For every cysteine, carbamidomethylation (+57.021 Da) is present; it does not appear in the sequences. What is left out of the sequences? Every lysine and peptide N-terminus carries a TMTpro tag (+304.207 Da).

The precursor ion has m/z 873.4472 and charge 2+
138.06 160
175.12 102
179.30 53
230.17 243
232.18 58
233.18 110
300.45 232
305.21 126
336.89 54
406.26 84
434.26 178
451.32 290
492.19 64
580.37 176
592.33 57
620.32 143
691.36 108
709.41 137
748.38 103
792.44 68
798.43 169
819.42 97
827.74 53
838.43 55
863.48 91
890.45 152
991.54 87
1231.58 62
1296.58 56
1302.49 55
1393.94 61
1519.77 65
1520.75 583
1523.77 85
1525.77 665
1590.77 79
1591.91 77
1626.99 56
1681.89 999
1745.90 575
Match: EGEAGAAM(+15.99)EEK
Assignment confidence: very high
Modifications: oxidation on M8; Calculated mass: 1744.8799 Da; Share of listed intensity explained: 39%; Bonds covered: 9 of 10; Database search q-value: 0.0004; Protein: Testis-specific Y-encoded-like protein 4 (TSPYL4, Q9UJ04); Position in protein: 166-176; Species: Homo sapiens
Peak annotations: 451.32 y1; 580.37 y2; 709.41 y3; 434.26 b1; 620.32 b3; 691.36 b4; 748.38 b5; 819.42 b6; 890.45 b7; 792.44 y4-64; 838.43 y4-18; 863.48 y5-64; 991.54 y7-64; 1231.58 b10-64; 406.26 a1; 592.33 a3; 1745.90 p; 305.21 intact tag

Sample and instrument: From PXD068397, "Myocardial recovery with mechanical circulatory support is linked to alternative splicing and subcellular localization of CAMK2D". Source species: Homo sapiens. Cleavage enzyme: trypsin. Acquisition was done on Q Exactive HF-X. Note that fragments of known charge are reported as if singly charged.